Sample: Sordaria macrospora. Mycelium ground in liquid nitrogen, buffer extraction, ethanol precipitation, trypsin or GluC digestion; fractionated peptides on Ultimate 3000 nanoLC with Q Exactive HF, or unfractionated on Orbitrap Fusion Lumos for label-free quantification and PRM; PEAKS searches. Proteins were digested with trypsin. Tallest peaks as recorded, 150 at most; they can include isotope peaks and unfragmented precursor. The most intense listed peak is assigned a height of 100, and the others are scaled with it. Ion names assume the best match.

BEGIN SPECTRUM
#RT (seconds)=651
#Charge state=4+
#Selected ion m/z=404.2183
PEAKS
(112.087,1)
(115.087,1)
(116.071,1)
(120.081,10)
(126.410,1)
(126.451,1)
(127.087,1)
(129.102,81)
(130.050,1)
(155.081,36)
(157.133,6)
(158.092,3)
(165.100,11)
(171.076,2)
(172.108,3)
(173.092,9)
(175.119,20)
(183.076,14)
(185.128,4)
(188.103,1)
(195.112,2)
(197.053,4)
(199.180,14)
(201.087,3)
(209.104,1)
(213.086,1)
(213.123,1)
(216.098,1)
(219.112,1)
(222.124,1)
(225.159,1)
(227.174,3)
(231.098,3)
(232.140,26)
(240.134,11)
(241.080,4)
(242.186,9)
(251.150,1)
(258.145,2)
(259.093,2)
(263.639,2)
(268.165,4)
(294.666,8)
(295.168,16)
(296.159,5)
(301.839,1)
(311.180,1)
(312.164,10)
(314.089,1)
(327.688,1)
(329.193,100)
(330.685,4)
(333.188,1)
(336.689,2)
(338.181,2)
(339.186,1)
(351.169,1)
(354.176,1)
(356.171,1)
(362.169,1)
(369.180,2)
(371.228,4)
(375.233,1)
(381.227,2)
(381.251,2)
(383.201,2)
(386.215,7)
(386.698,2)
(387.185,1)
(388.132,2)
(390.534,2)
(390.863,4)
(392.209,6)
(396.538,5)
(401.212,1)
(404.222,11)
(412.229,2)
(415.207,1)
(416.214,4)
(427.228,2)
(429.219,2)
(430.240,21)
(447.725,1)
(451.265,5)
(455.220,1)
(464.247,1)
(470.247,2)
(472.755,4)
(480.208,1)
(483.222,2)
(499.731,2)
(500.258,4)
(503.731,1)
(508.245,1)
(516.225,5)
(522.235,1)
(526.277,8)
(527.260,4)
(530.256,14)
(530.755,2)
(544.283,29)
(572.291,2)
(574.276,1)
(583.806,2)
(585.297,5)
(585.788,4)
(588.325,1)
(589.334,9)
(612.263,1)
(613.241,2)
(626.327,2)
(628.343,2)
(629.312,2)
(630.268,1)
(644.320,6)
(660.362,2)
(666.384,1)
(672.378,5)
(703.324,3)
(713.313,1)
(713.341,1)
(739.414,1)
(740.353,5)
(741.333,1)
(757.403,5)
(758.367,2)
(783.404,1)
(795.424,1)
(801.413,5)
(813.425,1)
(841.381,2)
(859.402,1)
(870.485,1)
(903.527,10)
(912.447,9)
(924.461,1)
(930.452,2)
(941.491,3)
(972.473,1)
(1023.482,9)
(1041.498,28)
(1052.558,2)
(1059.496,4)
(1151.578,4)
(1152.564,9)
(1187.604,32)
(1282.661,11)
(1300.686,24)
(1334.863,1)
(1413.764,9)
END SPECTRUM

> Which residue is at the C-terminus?
The residue is arginine (R).

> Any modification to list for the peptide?
No, none to report.

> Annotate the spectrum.
329.193  y3
155.081  PG internal
1187.604  y10
544.283  y5
1041.498  y9-H2O
232.140  y2
1300.686  y11
430.240  y4
175.119  y1
199.180  LL-CO internal
183.076  b2-H2O
530.256  y9 2+
1282.661  y11-H2O
240.134  KE-H2O internal
165.100  y3 2+
312.164  y3-NH3
1413.764  y12
173.092  a2
912.447  y8-H2O
242.186  LK internal
526.277  y5-H2O
157.133  AL-CO internal
392.209  y7-H2O 2+
296.159  b3-H2O
672.378  y6
801.413  y7
585.297  y10-H2O 2+
396.538  y10 3+
1059.496  y9
585.788  y10-NH3 2+
371.228  LKE internal
241.080  EE-H2O internal
527.260  y5-NH3
185.128  AL internal
227.174  LL internal
201.087  b2
231.098  EE-CO internal
158.092  y1-NH3
259.093  EE internal
412.229  y4-H2O
258.145  KE internal
263.639  y5-H2O 2+
530.755  y9 2+ M+1
1052.558  b9-H2O
388.132  EEE internal
583.806  b10-H2O 2+
336.689  y6 2+
401.212  y7 2+
387.185  KEE internal
795.424  b7-H2O
924.461  b8-H2O
666.384  b6-H2O
783.404  y7-H2O
112.087  immonium R-NH3
188.103  NT-CO internal
216.098  NT internal
311.180  y3-H2O
327.688  y6-H2O 2+
127.087  PG-CO internal

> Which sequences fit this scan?
EALLKEEEKNTPGR
Certainty: near certain

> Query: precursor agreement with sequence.
The calculated m/z is 404.2178, so the error is +1.3 ppm.

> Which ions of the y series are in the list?
y1, y2, y3, y4, y5, y6, y7, y9, y10, y11 and y12.

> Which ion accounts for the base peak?
m/z 329.193: y3, the last 3 residues (PGR), charge 1+.

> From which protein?
DUF1014 domain protein (SMACR_00884, A0A8S8ZRQ0), residues 70 to 83.